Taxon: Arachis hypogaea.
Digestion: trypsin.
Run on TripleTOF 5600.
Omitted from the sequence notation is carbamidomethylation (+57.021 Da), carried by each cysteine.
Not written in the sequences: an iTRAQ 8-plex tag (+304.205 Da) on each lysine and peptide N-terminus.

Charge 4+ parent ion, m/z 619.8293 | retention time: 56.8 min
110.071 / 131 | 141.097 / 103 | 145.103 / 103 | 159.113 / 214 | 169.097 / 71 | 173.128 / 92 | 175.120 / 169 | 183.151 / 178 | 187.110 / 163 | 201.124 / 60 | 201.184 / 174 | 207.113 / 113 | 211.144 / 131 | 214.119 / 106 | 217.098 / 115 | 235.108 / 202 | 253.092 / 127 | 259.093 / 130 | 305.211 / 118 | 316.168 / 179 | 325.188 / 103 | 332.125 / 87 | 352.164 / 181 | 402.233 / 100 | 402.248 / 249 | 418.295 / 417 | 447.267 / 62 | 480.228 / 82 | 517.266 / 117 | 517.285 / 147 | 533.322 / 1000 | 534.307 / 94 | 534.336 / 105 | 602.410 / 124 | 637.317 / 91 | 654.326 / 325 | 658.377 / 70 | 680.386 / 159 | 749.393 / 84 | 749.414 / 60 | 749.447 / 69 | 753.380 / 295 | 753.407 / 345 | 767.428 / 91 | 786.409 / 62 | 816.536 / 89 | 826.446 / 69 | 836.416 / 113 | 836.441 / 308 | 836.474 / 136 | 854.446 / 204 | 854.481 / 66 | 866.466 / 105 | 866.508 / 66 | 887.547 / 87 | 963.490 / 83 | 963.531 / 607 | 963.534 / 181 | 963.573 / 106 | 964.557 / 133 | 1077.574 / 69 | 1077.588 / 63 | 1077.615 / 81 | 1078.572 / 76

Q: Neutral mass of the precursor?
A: Applying (m/z − 1.00728) × 4 yields 2475.288 Da.

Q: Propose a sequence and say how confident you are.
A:
- IDFSSIFSVVNPIVHDVQR [0.99]

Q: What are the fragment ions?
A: 110.07 = imm H, 173.13 = internal-SI-CO, 175.12 = y1, 201.12 = internal-SI, 207.11 = internal-FS-CO, 211.14 = internal-PI, 214.12 = internal-VN, 217.10 = internal-FS-H2O, 235.11 = internal-FS, 253.09 = internal-HD, 305.21 = cleaved tag, 325.19 = internal-NPI, 402.25 = y3, 418.30 = b1, 447.27 = internal-PIVH, 517.27 = y4, 533.32 = b2, 637.32 = y5-NH3, 654.33 = y5, 680.39 = b3, 749.41 = b4-H2O, 753.41 = y6, 767.43 = b4, 836.44 = b5-H2O, 854.45 = b5, 963.53 = y17-H2O 2+, 963.53 = y8, 1077.57 = y9, 1078.57 = b17-H2O 2+

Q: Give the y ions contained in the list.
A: y1, y3, y4, y5, y6, y8 and y9.

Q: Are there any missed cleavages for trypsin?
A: Zero.

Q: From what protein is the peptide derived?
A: Histidinol dehydrogenase, chloroplastic (Ahy_Scaffold6g107860, A0A444WPM8), residues 85 to 103 (other genes whose proteins hold it: 1).